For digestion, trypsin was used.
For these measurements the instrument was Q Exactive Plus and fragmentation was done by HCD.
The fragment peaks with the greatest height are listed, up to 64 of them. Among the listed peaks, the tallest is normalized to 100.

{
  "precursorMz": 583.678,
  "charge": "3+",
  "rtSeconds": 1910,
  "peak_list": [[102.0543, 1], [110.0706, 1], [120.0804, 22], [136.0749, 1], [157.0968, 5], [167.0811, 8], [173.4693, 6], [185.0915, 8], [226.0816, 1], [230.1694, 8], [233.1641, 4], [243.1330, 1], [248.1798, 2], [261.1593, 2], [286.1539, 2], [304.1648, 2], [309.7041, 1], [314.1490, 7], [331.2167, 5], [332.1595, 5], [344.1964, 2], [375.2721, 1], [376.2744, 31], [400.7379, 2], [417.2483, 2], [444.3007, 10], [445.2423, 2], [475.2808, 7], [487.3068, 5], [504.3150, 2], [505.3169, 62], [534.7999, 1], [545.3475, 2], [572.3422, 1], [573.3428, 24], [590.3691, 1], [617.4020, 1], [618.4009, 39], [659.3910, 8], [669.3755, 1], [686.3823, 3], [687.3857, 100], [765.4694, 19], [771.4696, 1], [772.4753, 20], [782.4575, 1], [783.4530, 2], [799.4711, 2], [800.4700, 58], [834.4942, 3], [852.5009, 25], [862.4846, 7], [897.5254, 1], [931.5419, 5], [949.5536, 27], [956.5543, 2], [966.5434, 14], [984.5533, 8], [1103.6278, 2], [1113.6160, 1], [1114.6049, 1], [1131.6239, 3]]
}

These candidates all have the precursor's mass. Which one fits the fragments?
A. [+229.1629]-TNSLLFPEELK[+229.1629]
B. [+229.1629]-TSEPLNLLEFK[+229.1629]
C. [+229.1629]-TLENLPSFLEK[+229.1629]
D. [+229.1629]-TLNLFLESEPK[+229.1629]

The answer is C. How many b and y ions match? 5 for A, 4 for B, 16 for C and 4 for D.

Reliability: 0.99
Peak annotations: 376.2744 is y_1, 505.3169 is y_2, 618.4009 is y_3, 309.7041 is y_3 2+, 765.4694 is y_4, 852.5009 is y_5, 949.5536 is y_6, 475.2808 is y_6 2+, 331.2167 is b_1, 444.3007 is b_2, 573.3428 is b_3, 687.3857 is b_4, 800.4700 is b_5, 897.5254 is b_6, 984.5533 is b_7, 1131.6239 is b_8, 487.3068 is y_2-H2O, 834.4942 is y_5-H2O, 931.5419 is y_6-H2O, 669.3755 is b_4-H2O, 782.4575 is b_5-H2O, 966.5434 is b_7-H2O, 1113.6160 is b_8-H2O, 1114.6049 is b_8-NH3, 545.3475 is a_3, 659.3910 is a_4, 772.4753 is a_5, 956.5543 is a_7, 1103.6278 is a_8, 157.0968 is int(PS-CO), 167.0811 is int(PS-H2O), 185.0915 is int(PS), 233.1641 is int(FL-CO), 243.1330 is int(LE), 261.1593 is int(FL), 314.1490 is int(PSF-H2O), 332.1595 is int(PSF), 445.2423 is int(LPSF), 102.0543 is immonium E, 120.0804 is immonium F, 230.1694 is whole tag